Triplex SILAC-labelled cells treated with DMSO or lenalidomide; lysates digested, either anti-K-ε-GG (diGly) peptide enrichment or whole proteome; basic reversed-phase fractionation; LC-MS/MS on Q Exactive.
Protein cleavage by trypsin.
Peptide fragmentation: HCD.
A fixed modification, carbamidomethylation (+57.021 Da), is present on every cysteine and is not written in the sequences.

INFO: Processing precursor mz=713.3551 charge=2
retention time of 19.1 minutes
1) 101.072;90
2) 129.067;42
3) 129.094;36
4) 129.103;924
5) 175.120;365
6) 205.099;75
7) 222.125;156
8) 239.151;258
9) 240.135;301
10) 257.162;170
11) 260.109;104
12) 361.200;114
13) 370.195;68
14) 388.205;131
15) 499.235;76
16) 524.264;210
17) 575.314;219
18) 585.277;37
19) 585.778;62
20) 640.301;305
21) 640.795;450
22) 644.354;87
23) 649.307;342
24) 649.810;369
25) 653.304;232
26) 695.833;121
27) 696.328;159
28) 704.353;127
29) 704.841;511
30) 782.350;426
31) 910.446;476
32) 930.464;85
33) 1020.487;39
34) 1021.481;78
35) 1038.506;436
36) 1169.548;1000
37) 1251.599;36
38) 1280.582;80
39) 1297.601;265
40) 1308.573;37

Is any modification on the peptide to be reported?
No modification to report.

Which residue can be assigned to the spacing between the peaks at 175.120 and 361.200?
Here the gap is 186.080, a match for tryptophan (W) with its residue mass of 186.079.

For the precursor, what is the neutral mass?
1424.696 Da, calculated as (m/z − 1.00728) × 2.

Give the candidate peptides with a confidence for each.
KQMQKEEYWR - near certain

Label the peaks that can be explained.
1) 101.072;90 immonium Q
2) 129.067;42 ?
3) 129.094;36 ?
4) 129.103;924 ?
5) 175.120;365 y1+
6) 205.099;75 ?
7) 222.125;156 ?
8) 239.151;258 b2-H2O+
9) 240.135;301 b2-NH3+
10) 257.162;170 b2+
11) 260.109;104 int(QM)
12) 361.200;114 y2+
13) 370.195;68 b3-H2O+
14) 388.205;131 b3+
15) 499.235;76 b4-NH3+
16) 524.264;210 y3+
17) 575.314;219 ?
18) 585.277;37 y8++
19) 585.778;62 ?
20) 640.301;305 y9-H2O++
21) 640.795;450 y9-NH3++
22) 644.354;87 b5+
23) 649.307;342 y9++
24) 649.810;369 y9++ M+1
25) 653.304;232 y4+
26) 695.833;121 ?
27) 696.328;159 ?
28) 704.353;127 p-H2O++
29) 704.841;511 p-NH3++
30) 782.350;426 y5+
31) 910.446;476 y6+
32) 930.464;85 ?
33) 1020.487;39 y7-H2O+
34) 1021.481;78 y7-NH3+
35) 1038.506;436 y7+
36) 1169.548;1000 y8+
37) 1251.599;36 b9+
38) 1280.582;80 y9-NH3+
39) 1297.601;265 y9+
40) 1308.573;37 ?